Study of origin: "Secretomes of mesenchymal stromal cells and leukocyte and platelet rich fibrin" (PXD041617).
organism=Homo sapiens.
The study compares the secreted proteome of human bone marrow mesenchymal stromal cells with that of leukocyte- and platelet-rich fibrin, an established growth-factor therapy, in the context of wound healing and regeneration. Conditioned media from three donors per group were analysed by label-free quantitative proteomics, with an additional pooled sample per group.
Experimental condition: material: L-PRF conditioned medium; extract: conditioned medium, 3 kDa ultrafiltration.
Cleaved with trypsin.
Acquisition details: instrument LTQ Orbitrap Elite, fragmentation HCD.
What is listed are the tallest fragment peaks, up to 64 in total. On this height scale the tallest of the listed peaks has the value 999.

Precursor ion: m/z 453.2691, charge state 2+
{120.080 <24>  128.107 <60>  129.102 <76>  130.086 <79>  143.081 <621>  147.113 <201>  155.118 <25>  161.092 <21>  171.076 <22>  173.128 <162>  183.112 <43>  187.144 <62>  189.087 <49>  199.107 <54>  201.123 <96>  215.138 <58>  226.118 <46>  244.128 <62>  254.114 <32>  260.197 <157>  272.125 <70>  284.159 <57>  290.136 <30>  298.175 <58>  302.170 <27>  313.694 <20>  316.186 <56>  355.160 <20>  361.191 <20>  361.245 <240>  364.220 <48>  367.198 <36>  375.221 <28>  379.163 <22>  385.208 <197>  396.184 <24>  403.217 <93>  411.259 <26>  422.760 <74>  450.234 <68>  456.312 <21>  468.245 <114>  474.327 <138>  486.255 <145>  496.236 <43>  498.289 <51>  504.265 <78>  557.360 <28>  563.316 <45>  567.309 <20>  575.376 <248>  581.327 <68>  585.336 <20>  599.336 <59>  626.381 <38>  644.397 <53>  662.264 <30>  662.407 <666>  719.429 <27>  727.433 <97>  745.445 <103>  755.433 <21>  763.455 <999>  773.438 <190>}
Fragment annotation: nothing assigned
Leading candidate: none found
Observed mass: 904.524 Da